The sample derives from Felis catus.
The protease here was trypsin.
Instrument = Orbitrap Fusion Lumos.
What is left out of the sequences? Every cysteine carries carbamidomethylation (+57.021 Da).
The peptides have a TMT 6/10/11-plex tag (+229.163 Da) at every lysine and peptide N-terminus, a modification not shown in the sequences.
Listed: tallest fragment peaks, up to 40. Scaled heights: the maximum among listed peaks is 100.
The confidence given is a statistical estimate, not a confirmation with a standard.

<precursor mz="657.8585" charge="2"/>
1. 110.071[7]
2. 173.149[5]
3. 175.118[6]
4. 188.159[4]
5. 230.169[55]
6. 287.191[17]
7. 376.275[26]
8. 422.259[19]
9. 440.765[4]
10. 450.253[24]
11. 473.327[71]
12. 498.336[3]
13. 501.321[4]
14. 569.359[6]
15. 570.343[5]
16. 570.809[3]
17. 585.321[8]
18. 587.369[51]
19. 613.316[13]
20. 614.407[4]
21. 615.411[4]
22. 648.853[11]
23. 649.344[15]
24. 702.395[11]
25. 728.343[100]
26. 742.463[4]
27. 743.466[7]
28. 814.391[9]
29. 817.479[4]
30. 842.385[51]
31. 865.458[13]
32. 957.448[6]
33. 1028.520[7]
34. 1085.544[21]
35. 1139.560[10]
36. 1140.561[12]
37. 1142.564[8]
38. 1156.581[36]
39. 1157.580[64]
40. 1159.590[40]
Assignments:
b4	728.343
y2	473.327
intact tag	230.169
b5	842.385
y3	587.369
y1	376.275
b2	450.253
a2	422.259
b1	287.191
prec-NH3++	649.344
y5	865.458
b3	613.316
y4	702.395
prec-H2O++	648.853
a5	814.391
a3	585.321
y6	1028.520
y3-H2O	569.359
y3-NH3	570.343
Best candidate: GYYDNPK
How sure: 99%
Mods: only the fixed ones | Share of listed intensity explained: 67% | Backbone bonds with an ion: 6 of 6 | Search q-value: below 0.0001 | From protein: Malectin domain-containing protein (MLEC, A0ABI7YKU8) | Observed mass: 1313.702 Da | Order not fixed by the main ion series: none